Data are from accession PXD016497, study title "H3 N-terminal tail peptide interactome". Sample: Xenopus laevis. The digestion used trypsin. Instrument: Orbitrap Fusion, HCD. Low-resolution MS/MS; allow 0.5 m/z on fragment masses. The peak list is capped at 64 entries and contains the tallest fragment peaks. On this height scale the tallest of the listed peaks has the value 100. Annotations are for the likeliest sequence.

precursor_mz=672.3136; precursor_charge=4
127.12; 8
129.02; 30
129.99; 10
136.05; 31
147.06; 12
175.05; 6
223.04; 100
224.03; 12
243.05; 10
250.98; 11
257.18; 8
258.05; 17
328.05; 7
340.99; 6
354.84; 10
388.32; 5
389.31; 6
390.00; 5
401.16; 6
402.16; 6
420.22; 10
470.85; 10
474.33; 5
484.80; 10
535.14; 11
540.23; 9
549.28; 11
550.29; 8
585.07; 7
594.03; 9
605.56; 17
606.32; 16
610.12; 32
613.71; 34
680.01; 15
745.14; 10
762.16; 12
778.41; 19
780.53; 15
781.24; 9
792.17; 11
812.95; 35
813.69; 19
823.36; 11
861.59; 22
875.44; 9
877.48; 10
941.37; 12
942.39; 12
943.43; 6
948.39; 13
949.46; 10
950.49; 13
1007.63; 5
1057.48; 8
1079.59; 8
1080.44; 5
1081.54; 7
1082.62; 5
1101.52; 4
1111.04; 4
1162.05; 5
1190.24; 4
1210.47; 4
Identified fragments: y1 147.06, y3 388.32, y4 535.14, y6 778.41, y7 877.48, y8 948.39, y9 1079.59, y9^2 540.23, y10^2 613.71, y15^3 610.12, y20^3 780.53, y21^3 812.95, b2 250.98, y1-H2O 129.02, y2-H2O 257.18, y2-NH3 258.05, b9-H2O 942.39, b10-NH3 1057.48, a2 223.04, immonium Y 136.05, b9-H2O M+1 943.43, y8 M+1 949.46, y9 M+1 1080.44
Suggested sequence: SYPGVMHSTNQEEM[Oxidation]MAVKDFLQK, 65% or SYPGVM[Oxidation]HSTNQEEMMAVKDFLQK, 30%
Same sequence; the site is what is uncertain.
Neutral mass: 2685.225 Da